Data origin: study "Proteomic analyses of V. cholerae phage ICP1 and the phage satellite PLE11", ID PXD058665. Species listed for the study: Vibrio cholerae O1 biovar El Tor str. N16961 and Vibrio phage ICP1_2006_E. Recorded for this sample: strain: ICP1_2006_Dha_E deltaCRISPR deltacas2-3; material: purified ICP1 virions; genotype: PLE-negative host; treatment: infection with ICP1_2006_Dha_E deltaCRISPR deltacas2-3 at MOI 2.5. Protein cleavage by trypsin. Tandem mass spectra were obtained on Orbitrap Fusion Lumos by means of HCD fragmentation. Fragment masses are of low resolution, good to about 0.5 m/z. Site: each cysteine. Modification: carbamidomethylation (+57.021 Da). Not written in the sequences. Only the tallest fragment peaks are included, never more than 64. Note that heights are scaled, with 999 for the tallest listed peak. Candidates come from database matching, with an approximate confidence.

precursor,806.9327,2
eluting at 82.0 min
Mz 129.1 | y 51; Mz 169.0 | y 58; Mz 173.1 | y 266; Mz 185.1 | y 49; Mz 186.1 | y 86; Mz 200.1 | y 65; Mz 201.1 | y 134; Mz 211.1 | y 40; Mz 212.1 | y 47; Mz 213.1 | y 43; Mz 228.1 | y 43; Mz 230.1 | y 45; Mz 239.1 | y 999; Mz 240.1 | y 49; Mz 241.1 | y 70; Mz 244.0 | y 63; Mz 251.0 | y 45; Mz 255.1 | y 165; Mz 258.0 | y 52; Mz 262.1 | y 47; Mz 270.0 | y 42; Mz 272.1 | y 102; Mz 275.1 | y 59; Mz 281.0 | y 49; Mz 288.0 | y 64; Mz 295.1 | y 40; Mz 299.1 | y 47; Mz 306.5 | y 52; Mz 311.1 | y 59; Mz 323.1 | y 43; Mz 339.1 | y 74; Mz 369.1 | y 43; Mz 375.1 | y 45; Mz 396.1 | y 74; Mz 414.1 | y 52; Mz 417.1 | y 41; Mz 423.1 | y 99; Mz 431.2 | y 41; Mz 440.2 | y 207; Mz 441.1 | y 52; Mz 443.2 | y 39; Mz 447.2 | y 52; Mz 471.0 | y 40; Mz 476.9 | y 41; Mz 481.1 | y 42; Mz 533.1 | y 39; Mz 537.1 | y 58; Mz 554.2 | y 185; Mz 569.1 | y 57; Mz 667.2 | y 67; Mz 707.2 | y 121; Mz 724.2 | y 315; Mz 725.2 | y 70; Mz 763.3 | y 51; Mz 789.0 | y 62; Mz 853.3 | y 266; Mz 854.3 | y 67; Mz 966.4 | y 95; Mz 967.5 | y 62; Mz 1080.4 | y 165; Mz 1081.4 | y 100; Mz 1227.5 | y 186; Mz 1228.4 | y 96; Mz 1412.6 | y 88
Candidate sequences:
1) SLGQFNLEGINPAPR 99%
Calculated mass: 1611.8369 Da
Precursor mass error: +8.6 ppm
Explained intensity: 53%
Backbone bonds with an ion: 12 of 14
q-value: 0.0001
Protein: Chaperone protein DnaK (dnaK, O34241)
Location: 452-466
Precursor neutral mass: 1611.851 Da
Residues the ladder does not order: P12-A13, P14-R15
Fragment ions:
272.1: y2
440.2: y4
554.2: y5
667.2: y6
724.2: y7
853.3: y8
966.4: y9
1080.4: y10
1227.5: y11
1412.6: y13
763.3: y14^2
201.1: b2
258.0: b3
533.1: b5
255.1: y2-17
423.1: y4-17
537.1: y5-17
369.1: b4-17
173.1: a2
230.1: a3
707.2: y7-17 or y13^2
441.1: y4 13C
725.2: y7 13C
854.3: y8 13C
967.5: y9 13C
1081.4: y10 13C
1228.4: y11 13C